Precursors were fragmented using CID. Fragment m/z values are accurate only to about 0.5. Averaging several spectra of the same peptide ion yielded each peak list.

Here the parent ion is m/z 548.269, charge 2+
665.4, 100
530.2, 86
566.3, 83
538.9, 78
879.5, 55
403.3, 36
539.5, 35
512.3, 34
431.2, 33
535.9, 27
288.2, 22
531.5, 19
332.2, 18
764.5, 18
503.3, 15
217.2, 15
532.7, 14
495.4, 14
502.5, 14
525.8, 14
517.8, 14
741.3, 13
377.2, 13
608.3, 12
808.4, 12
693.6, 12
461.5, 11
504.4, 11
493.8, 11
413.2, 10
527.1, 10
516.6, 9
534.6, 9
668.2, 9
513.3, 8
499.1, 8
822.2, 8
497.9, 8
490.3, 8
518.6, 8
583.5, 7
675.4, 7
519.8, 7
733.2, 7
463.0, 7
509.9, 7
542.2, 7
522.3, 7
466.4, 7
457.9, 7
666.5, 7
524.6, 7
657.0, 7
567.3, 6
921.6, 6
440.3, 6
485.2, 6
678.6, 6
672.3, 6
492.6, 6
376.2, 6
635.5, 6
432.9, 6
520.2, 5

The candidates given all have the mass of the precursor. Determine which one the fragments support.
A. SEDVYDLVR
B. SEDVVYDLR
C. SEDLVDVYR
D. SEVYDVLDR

Best fit: B
Matches among the b and y ions: 11 for A, 15 for B, 7 for C and 8 for D.

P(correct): 99%
Fragment matches:
m/z 665.4: y5
m/z 530.2: b5
m/z 566.3: y4
m/z 538.9: prec-H2O++
m/z 879.5: y7
m/z 403.3: y3
m/z 512.3: b5-H2O
m/z 431.2: b4
m/z 288.2: y2
m/z 332.2: b3
m/z 764.5: y6
m/z 217.2: b2
m/z 808.4: b7
m/z 413.2: b4-H2O
m/z 513.3: b5-H2O 13C
m/z 675.4: b6-H2O
m/z 666.5: y5 13C
m/z 567.3: y4 13C
m/z 921.6: b8
m/z 440.3: y7++